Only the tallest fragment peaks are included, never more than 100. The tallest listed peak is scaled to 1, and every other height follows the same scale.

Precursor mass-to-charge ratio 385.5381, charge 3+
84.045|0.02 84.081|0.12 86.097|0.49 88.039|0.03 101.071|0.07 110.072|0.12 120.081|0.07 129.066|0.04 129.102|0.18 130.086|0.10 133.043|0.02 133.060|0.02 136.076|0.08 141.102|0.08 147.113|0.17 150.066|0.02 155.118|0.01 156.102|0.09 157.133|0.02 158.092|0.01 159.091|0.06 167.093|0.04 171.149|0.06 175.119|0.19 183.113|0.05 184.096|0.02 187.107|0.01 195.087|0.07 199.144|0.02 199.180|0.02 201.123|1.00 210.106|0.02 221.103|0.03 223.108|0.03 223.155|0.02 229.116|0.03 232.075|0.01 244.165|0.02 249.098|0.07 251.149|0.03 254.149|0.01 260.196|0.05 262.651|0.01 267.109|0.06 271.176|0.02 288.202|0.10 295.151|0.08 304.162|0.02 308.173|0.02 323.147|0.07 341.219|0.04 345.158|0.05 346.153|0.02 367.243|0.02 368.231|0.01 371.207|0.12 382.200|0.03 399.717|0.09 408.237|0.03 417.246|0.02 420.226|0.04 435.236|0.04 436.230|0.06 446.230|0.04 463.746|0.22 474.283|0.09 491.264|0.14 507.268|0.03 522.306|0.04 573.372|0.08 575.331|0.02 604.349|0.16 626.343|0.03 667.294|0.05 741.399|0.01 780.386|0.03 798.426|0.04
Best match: DIGAGHLAC[Carbamidomethyl]IK [0.99]
Modified residues: carbamidomethylation on C9 | Backbone bonds with an ion: 9 of 10 | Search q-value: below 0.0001 | Precursor neutral mass: 1153.592 Da
Interpreted peaks: 84.081 [immonium K-NH3], 86.097 [immonium L/I], 88.039 [a1], 101.071 [internal-GA-CO], 110.072 [immonium H], 129.066 [internal-GA], 129.102 [y1-H2O], 130.086 [y1-NH3], 133.043 [immonium C(cam)], 147.113 [y1], 167.093 [internal-GH-CO], 195.087 [internal-GH], 201.123 [a2], 223.155 [internal-HL-CO], 229.116 [b2], 232.075 [internal-AC[Carbamidomethyl]], 251.149 [internal-HL], 260.196 [y2], 308.173 [internal-GHL], 323.147 [internal-GAGH], 345.158 [internal-LAC[Carbamidomethyl]], 371.207 [y6^2+], 399.717 [y7^2+], 420.226 [y3], 435.236 [y8^2+], 463.746 [y9^2+], 491.264 [y4], 604.349 [y5], 741.399 [y6], 798.426 [y7]

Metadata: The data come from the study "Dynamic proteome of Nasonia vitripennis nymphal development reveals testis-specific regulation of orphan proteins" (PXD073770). This sample is of Nasonia vitripennis origin. Cleavage enzyme: trypsin. Data acquired on Q Exactive HF.